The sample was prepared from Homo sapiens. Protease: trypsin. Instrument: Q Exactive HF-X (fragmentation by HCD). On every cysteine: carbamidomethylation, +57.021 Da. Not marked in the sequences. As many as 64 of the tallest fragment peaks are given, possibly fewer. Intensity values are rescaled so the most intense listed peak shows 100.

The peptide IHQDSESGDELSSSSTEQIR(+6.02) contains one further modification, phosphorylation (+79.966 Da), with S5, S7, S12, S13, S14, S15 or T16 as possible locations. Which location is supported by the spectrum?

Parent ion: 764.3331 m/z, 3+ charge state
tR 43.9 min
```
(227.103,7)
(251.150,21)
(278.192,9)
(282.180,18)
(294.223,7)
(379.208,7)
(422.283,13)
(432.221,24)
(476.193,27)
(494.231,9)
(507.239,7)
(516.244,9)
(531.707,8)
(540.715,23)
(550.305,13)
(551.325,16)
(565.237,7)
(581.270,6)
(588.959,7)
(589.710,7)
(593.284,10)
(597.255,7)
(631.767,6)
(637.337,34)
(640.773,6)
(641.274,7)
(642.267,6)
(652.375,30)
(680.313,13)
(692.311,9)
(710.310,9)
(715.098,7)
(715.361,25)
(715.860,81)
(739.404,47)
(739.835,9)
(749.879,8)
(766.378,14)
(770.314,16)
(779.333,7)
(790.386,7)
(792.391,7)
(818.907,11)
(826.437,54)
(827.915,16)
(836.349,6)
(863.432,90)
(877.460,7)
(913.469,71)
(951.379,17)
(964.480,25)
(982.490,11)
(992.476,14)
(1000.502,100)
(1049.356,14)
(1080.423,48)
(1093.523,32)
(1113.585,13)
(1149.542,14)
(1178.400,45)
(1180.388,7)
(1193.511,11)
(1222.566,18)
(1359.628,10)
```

S7 is the site: IHQDSES(+79.97)GDELSSSSTEQIR(+6.02). The assignment to S7 agrees with b(5) at 581.270 and b(6) at 710.310, while the assignment to S5 does not. y(9) at 1000.502, b(9) at 1049.356 and b(10) at 1178.400 can be matched with the modification on S7, but not with it on S12. It is S7, and not S13, that fits y(8) at 913.469, y(9) at 1000.502 and b(10) at 1178.400.

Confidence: very strong
Interpreted peaks:
m/z 294.223: y(2) +IR(+6.02)
m/z 422.283: y(3) +Q
m/z 551.325: y(4) +E
m/z 652.375: y(5) +T
m/z 739.404: y(6) +S
m/z 826.437: y(7) +S
m/z 913.469: y(8) +S
m/z 1000.502: y(9) +S
m/z 1113.585: y(10) +L
m/z 251.150: b(2) +IH
m/z 379.208: b(3) +Q
m/z 494.231: b(4) +D
m/z 581.270: b(5) +S
m/z 710.310: b(6) +E
m/z 1049.356: b(9) +S(+79.97)GD
m/z 1178.400: b(10) +E
m/z 589.710: b(10)(2+)
m/z 982.490: y(9)-18
m/z 779.333: b(7)-98
m/z 836.349: b(8)-98
m/z 951.379: b(9)-98
m/z 476.193: b(9)-98(2+)
m/z 1080.423: b(10)-98
m/z 540.715: b(10)-98(2+)
m/z 1193.511: b(11)-98
m/z 597.255: b(11)-98(2+)
m/z 640.773: b(12)-98(2+)
m/z 641.274: b(12)-98(2+) M+1